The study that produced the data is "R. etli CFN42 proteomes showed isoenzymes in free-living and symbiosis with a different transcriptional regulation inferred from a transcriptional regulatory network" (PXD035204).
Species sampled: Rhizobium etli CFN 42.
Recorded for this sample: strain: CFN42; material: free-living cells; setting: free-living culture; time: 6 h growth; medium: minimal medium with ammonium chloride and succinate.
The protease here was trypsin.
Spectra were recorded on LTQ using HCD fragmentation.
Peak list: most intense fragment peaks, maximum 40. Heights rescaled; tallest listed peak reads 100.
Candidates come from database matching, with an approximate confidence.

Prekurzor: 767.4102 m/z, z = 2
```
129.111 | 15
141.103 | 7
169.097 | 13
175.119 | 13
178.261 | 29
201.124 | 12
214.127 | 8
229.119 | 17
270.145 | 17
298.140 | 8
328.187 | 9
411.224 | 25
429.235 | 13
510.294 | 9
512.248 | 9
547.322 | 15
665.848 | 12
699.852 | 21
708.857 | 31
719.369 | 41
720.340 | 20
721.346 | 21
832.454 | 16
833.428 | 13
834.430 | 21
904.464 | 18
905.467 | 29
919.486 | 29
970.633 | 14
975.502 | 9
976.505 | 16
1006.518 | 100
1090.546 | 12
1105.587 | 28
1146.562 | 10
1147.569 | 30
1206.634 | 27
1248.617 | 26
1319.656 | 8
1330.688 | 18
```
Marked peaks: [(175.119, "y1+ +R"), (547.322, "y5+"), (719.369, "y7+ +GD"), (832.454, "y8+ +L"), (919.486, "y9+ +S"), (1006.518, "y10+ +S"), (1105.587, "y11+ +V"), (1206.634, "y12+ +T"), (229.119, "b2+ +LD"), (328.187, "b3+ +V"), (429.235, "b4+ +T"), (411.224, "b4-H2O+"), (510.294, "b5-H2O+"), (201.124, "a2+")]
Peptide candidates:
1. LDVTVSSLGDATSLR 50%
2. IDVTVSSLGDATSLR 50%
Observed mass: 1532.806 Da